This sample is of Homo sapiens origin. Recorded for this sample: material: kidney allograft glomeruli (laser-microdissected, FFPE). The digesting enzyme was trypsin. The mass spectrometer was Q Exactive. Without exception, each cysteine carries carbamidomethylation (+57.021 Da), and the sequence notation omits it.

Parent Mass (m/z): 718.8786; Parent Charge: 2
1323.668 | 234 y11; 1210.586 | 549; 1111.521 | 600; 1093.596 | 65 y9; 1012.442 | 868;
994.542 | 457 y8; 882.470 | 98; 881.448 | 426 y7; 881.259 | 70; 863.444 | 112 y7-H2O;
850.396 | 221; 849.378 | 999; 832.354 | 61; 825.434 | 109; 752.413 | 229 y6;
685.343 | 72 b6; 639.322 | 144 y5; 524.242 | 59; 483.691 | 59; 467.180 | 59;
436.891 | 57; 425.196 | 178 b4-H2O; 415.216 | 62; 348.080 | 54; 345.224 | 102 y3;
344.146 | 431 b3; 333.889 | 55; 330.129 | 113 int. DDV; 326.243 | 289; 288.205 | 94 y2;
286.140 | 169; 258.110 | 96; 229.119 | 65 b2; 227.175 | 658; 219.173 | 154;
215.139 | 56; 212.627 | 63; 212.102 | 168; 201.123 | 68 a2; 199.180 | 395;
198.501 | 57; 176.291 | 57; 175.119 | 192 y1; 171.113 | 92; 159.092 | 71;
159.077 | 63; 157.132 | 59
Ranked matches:
- IDDVLELYMGIR 0.99
Modified residues: none; Theoretical neutral mass: 1435.7381 Da; Bond coverage: 10 of 11; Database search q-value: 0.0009; Protein: PDZ domain-containing protein GIPC2 (GIPC2, Q8TF65); Location: 250-261